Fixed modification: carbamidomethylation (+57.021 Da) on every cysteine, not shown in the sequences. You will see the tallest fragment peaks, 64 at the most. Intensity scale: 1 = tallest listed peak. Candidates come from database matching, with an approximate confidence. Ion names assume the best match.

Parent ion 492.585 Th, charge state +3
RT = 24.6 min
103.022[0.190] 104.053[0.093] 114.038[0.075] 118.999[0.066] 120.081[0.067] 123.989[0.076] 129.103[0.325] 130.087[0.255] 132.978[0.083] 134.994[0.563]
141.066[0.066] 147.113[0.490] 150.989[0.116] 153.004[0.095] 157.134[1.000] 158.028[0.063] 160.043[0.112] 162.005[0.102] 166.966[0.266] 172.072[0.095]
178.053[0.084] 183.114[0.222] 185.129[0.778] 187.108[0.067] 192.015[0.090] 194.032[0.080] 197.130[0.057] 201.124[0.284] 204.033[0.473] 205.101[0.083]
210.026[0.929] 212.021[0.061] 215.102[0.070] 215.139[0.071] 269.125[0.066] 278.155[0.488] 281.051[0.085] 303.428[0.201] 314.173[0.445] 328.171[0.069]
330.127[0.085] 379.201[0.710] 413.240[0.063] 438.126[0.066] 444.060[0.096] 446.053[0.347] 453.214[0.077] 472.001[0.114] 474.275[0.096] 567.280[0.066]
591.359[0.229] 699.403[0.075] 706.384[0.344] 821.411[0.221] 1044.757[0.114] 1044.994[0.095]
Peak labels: [(104.053, "imm(M)"), (129.103, "y1-H2O"), (130.087, "y1-NH3"), (147.113, "y1"), (157.134, "a2"), (172.072, "GN internal"), (185.129, "b2"), (187.108, "DV-CO internal"), (197.130, "LT-H2O internal"), (215.102, "DV internal"), (215.139, "LT internal"), (278.155, "y2"), (314.173, "b3"), (379.201, "y3"), (413.240, "b4"), (474.275, "y4-H2O"), (567.280, "b6-NH3"), (591.359, "y5"), (706.384, "y6"), (821.411, "y7")]
Putative peptide: ALEVGNADDVLTMK, probability 99%
Mods: none; Molecular formula: C62H106N16O23S; Monoisotopic mass: 1474.7337 Da; Stretches of unproven order: A1-L2, G5-A7, V10-L11

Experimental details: Enzyme: trypsin. MS instrument: Q Exactive HF | fragmentation: HCD.